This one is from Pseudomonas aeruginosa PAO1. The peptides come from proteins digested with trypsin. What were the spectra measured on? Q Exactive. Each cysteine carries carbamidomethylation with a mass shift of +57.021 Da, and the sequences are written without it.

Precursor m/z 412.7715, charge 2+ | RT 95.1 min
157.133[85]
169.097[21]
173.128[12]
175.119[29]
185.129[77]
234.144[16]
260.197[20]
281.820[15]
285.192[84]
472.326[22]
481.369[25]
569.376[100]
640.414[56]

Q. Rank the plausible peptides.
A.
1. ALAPALLR - 0.99

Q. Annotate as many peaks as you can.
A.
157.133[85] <a2>
169.097[21] <internal AP>
173.128[12] <?>
175.119[29] <y1>
185.129[77] <b2>
234.144[16] <?>
260.197[20] <?>
281.820[15] <?>
285.192[84] <y5++>
472.326[22] <y4>
481.369[25] <?>
569.376[100] <y5>
640.414[56] <y6>

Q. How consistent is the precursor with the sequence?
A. The deviation from the calculated m/z of 412.7713 is +0.6 ppm.

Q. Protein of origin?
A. Probable chaperone (PA2725, Q9I0B7), residues 231 to 238.